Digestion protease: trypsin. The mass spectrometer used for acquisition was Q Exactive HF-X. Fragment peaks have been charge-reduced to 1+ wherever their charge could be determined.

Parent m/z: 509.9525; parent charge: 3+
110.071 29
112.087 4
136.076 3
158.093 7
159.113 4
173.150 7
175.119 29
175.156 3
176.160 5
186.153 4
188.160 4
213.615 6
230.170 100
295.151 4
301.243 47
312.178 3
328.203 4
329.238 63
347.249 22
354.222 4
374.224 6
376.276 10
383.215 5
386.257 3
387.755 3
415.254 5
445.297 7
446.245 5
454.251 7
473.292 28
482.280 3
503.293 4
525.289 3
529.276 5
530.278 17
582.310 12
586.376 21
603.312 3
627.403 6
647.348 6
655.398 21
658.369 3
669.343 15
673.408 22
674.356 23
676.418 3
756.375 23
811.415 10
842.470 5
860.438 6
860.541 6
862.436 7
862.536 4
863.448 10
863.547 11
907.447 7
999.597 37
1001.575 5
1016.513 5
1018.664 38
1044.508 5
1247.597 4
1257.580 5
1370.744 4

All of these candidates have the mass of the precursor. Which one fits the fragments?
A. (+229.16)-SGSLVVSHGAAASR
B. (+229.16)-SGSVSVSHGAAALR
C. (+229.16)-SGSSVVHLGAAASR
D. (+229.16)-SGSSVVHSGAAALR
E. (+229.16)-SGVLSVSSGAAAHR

Answer: E
Compare the matched b and y ions: 5 for A, 3 for B, 3 for C, 3 for D and 12 for E.

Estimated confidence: 0.99
Identified fragments: 175.12 -> y1, 312.18 -> y2, 383.22 -> y3, 454.25 -> y4, 525.29 -> y5, 582.31 -> y6, 669.34 -> y7, 756.38 -> y8, 374.22 -> b2, 473.29 -> b3, 586.38 -> b4, 673.41 -> b5, 158.09 -> y1-NH3, 295.15 -> y2-NH3, 655.40 -> b5-H2O, 445.30 -> a3, 110.07 -> Imm-H, 112.09 -> Imm-R-NH3, 230.17 -> cleaved tag